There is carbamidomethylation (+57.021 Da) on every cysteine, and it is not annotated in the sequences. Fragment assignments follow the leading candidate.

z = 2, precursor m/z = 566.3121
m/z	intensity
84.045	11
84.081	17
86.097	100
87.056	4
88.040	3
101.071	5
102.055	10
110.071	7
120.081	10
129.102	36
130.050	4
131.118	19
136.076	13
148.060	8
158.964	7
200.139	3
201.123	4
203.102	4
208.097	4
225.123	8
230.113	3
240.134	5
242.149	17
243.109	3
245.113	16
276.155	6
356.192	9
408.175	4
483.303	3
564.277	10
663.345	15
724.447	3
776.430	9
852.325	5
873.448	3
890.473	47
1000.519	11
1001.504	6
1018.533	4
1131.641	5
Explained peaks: y1 +E 148.06 | y2 +P 245.11 | y3 +Y 408.18 | y4 +R 564.28 | y5 +V 663.35 | y6 +L 776.43 | y7 +N 890.47 | y8 +Q 1018.53 | b2 +IQ 242.15 | b3 +N 356.19 | b6 +LVR 724.45 | y1-H2O 130.05 | y7-NH3 873.45 | y8-H2O 1000.52 | y8-NH3 1001.50 | b2-NH3 225.12 | int(QN) 243.11 | int(NLVR) 483.30 | imm(E-H2O) 84.05 | imm(L/I) 86.10 | imm(N) 87.06 | imm(Q) 101.07 | imm(E) 102.06 | imm(Y) 136.08
Proposed peptides:
- IQNLVRYPE, probability 99%
PTMs: none; Calculated monoisotopic mass: 1130.6084 Da; Mass error: +1.1 ppm; Share of listed intensity explained: 70%; Cleavages seen: 8 of 8; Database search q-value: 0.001; Source protein: Serine/threonine-protein kinase Sgk3 (SGK3, Q96BR1); Protein's organism: Homo sapiens; Neutral mass: 1130.610 Da; Peptide ends: one end was not made by the enzyme

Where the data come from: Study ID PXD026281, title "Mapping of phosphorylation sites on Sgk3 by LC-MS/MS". Organism: Homo sapiens. Recorded for this sample: strain: HEK 293T cells (expression host); material: purified recombinant Sgk3 protein; extract: GluC digest. Proteolysis was carried out with Glu-C. Measured on Q Exactive. The peak lists were processed by MaxQuant, which moves fragments of known charge to their 1+ m/z.